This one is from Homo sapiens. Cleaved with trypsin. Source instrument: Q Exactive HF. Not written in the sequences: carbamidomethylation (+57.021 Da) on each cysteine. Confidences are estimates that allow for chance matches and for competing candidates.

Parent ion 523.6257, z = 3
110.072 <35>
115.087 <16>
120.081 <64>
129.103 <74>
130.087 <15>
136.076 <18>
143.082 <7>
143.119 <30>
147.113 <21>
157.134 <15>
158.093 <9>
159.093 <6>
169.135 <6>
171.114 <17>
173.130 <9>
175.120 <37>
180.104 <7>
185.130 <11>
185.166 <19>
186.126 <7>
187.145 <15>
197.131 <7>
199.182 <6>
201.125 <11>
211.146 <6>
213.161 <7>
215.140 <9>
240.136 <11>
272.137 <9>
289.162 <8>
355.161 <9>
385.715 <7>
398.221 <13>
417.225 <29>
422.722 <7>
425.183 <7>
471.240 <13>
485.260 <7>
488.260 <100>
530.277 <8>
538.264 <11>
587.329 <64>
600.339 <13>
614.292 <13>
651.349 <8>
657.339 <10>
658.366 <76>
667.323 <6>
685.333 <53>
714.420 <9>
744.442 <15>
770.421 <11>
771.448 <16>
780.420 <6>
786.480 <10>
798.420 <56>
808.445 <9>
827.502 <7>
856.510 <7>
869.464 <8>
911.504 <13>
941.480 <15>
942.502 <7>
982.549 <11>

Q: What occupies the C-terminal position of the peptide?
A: That is arginine (R).

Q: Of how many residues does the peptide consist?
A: It has 14 residues.

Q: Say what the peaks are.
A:
mz,ion
175.120,y1
289.162,y2
417.225,y3
488.260,y4
587.329,y5
658.366,y6
771.448,y7
398.221,b3
614.292,b5
685.333,b6
798.420,b7
911.504,b8
982.549,b9
158.093,y1-NH3
272.137,y2-NH3
667.323,b6-H2O
657.339,a6
770.421,a7
143.119,int AV-CO
157.134,int AL-CO
171.114,int AV
185.130,int AL
425.183,int HSEA
110.072,imm. H
120.081,imm. F

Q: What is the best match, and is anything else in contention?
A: FLHSEALLAVAQNR
Confidence: 99%